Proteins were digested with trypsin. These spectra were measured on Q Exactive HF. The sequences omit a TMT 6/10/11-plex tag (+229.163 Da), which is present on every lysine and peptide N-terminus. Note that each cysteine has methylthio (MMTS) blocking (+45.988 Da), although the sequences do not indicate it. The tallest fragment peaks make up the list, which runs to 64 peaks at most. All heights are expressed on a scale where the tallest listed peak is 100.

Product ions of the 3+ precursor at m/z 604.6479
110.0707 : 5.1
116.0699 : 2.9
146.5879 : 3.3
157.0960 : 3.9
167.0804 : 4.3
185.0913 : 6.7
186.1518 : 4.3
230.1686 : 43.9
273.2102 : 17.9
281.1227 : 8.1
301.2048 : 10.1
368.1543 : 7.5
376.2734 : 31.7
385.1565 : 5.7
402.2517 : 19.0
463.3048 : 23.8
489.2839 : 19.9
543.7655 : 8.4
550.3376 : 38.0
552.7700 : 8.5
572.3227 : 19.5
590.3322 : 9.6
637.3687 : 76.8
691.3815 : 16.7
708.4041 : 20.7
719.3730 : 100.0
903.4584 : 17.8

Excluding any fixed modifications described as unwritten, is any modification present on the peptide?
No, there is none to report.

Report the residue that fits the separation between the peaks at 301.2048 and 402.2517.
Measured gap 101.0469 versus residue mass 101.0477: a match to threonine (T).

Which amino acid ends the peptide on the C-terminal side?
Lysine [K].

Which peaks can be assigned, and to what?
376.2734: y1
463.3048: y2
550.3376: y3
637.3687: y4
708.4041: y5
301.2048: b1
402.2517: b2
489.2839: b3
590.3322: b4
719.3730: b5
903.4584: b7
691.3815: y5-NH3
572.3227: b4-H2O
273.2102: a1
157.0960: internal PS-CO
167.0804: internal PS-H2O
185.0913: internal PS
230.1686: cleaved tag

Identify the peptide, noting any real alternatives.
ATSTEPSNSASSSK
Confidence in the match: near certain

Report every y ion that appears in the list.
y1, y2, y3, y4 and y5.